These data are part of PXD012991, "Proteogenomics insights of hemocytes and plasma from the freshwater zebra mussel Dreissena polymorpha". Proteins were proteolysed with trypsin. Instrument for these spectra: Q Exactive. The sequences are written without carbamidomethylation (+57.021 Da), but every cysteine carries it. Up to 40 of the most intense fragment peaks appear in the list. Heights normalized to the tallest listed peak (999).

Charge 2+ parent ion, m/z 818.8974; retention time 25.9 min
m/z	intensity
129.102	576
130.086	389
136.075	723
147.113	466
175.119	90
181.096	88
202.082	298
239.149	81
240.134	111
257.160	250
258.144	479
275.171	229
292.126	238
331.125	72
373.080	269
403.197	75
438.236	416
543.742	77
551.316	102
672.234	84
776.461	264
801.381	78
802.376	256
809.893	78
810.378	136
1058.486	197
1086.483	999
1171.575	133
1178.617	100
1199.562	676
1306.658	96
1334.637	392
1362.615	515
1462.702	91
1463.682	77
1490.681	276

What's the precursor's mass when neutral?
1635.780 Da [(m/z − 1.00728) × 2].

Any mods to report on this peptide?
None.

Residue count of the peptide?
Number of residues: 13.

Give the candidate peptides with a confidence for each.
1. SNEQENRVEIYQK, probability 0.99

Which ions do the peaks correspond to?
y(1) = 147.113, y(2) = 275.171, y(3) = 438.236, y(4) = 551.316, y(9) = 1178.617, y(10) = 1306.658, b(2) = 202.082, b(3) = 331.125, b(9) = 1086.483, b(9)^2 = 543.742, b(10) = 1199.562, b(11) = 1362.615, b(12) = 1490.681, y(1)-H2O = 129.102, y(1)-NH3 = 130.086, y(2)-H2O = 257.160, y(2)-NH3 = 258.144, a(9) = 1058.486, a(10) = 1171.575, a(11) = 1334.637, precursor-H2O^2 = 809.893, precursor-NH3^2 = 810.378, int YQ = 292.126, immonium Y = 136.075

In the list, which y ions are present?
y1, y2, y3, y4, y9 and y10.